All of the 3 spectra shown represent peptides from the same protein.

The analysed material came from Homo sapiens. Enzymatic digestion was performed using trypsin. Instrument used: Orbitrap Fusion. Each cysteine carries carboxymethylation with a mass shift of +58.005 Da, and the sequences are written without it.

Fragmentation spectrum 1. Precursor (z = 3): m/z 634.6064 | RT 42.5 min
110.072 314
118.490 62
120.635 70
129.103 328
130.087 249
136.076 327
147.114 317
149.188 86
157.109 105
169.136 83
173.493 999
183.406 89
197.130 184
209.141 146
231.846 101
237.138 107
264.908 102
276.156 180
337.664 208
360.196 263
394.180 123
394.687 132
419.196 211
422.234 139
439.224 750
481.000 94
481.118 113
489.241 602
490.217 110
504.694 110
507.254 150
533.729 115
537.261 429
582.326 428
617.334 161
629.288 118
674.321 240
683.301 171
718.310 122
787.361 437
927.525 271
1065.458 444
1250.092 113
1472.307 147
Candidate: RHQYSDYDYHSSSEK - almost certain
Ion assignments: 110.07 [immonium H] | 129.10 [y_1-H2O] | 130.09 [y_1-NH3] | 136.08 [immonium Y] | 147.11 [y_1] | 276.16 [y_2] | 337.66 [y_6 2+] | 394.18 [b_6 2+] | 419.20 [y_7 2+] | 422.23 [b_3] | 537.26 [y_5] | 674.32 [y_6] | 683.30 [b_10 2+] | 718.31 [b_11-NH3 2+] | 787.36 [b_6] | 1065.46 [b_8]

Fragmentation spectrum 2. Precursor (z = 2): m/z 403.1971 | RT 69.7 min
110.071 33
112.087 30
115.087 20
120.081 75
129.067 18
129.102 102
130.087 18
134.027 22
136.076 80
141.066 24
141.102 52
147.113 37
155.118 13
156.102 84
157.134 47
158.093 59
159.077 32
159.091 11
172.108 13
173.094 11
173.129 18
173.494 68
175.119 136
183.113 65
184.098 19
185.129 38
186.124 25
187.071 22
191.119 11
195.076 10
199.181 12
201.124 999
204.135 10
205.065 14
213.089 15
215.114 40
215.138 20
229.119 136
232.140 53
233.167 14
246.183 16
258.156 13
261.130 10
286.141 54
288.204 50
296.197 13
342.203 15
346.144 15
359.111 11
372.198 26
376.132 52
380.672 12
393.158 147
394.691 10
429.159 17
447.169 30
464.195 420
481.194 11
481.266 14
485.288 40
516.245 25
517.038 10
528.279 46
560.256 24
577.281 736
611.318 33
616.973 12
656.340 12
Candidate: DILACGR - almost certain
Ion assignments: 112.09 [immonium R-NH3] | 157.13 [LA-CO internal] | 158.09 [y_1-NH3] | 175.12 [y_1] | 185.13 [LA internal] | 201.12 [a_2] | 215.11 [y_2-NH3] | 229.12 [b_2] | 232.14 [y_2] | 342.20 [b_3] | 346.14 [LAC internal] | 376.13 [y_3-NH3] | 393.16 [y_3] | 394.69 [precursor-NH3 2+] | 447.17 [y_4-NH3] | 464.20 [y_4] | 560.26 [y_5-NH3] | 577.28 [y_5]

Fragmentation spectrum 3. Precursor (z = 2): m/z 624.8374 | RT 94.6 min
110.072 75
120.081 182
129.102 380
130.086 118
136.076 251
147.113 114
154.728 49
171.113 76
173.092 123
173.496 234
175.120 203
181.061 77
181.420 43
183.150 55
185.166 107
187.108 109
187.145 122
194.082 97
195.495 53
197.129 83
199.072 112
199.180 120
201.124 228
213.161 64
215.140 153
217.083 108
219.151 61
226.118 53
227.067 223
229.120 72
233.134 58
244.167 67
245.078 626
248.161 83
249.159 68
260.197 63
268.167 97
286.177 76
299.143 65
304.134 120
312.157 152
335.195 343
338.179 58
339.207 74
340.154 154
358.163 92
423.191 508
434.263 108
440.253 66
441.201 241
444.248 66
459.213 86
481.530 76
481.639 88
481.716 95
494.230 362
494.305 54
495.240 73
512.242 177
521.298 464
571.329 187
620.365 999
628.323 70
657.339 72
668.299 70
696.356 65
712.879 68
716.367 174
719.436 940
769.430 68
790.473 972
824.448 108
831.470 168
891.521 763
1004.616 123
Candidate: EDLTAVVSVSTK - almost certain
Ion assignments: 129.10 [y_1-H2O] | 130.09 [y_1-NH3] | 147.11 [y_1] | 171.11 [AV internal] | 173.09 [TA internal] | 187.11 [VS internal] | 187.15 [LT-CO internal] | 197.13 [LT-H2O internal] | 201.12 [DL-CO internal] | 215.14 [LT internal] | 217.08 [a_2] | 227.07 [b_2-H2O] | 229.12 [DL internal] | 245.08 [b_2] | 248.16 [y_2] | 268.17 [LTA-H2O internal] | 286.18 [LTA internal] | 335.20 [y_3] | 340.15 [b_3-H2O] | 358.16 [b_3] | 434.26 [y_4] | 441.20 [b_4-H2O] | 459.21 [b_4] | 512.24 [b_5-H2O] | 521.30 [y_5] | 620.37 [y_6] | 719.44 [y_7] | 790.47 [y_8] | 891.52 [y_9] | 1004.62 [y_10]

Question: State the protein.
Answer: Tight junction protein 2 (TJP2, Q9UDY2).

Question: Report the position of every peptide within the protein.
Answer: RHQYSDYDYHSSSEK (420-434), DILACGR (597-603), EDLTAVVSVSTK (704-715).

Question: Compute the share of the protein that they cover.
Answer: 3% of the protein: 34 of 1190 residues.